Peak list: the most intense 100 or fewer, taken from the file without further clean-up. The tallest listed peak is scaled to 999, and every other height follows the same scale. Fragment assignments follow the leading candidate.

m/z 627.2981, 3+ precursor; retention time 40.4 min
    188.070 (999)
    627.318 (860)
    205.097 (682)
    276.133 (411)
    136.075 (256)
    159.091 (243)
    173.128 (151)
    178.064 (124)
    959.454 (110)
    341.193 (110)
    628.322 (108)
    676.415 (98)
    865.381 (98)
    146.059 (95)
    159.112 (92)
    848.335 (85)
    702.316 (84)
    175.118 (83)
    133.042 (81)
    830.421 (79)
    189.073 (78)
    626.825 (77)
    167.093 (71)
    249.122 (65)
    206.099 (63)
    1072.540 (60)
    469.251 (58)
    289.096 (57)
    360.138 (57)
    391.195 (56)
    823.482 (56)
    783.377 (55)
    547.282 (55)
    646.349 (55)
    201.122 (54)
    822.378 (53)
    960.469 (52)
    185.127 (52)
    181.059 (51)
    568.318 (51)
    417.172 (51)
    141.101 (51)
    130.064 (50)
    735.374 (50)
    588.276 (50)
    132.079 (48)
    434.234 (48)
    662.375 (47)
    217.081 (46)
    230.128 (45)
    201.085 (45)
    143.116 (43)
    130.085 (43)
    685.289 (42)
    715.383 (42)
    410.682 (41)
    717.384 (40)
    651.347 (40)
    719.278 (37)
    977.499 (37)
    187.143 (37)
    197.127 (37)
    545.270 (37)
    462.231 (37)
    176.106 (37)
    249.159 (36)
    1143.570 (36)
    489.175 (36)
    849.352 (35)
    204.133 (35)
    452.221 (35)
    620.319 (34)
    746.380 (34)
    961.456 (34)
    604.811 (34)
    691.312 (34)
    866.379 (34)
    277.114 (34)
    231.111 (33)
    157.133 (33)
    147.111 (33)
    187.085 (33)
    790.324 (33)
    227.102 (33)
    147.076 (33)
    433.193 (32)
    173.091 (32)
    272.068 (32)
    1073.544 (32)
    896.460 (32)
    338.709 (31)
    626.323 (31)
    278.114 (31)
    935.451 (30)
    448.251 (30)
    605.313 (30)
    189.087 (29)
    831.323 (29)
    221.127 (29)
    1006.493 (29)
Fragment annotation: y(7) = 959.454, y(2) = 341.193, a(1) = 133.042, y(6) = 830.421, y(8) = 1072.540, y(3) = 469.251, b(2) = 289.096, y(4) = 568.318, y(1)-NH3 = 130.085, y(5) = 715.383, b(6)-H2O = 719.278, y(9) = 1143.570, b(4) = 489.175, y(3)-NH3 = 452.221, y(1) = 147.111, b(7)-H2O = 790.324, b(2)-NH3 = 272.068, y(8) isotope = 1073.544
Proposed peptides:
1. C[+57.0215]QAEFTALEDFVQH[+57.0215]K, possible

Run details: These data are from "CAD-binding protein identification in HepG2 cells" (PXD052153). The biological material was derived from Homo sapiens. Experimental condition: strain: HepG2; material: cell lysate; genotype: stable expression of FLAG-tagged CAD; treatment: pull-down with bait FLAG-CAD; extract: anti-FLAG M2 affinity purification, on-bead tryptic digest. The proteins had been digested by trypsin. Instrument = Q Exactive; fragmentation = HCD.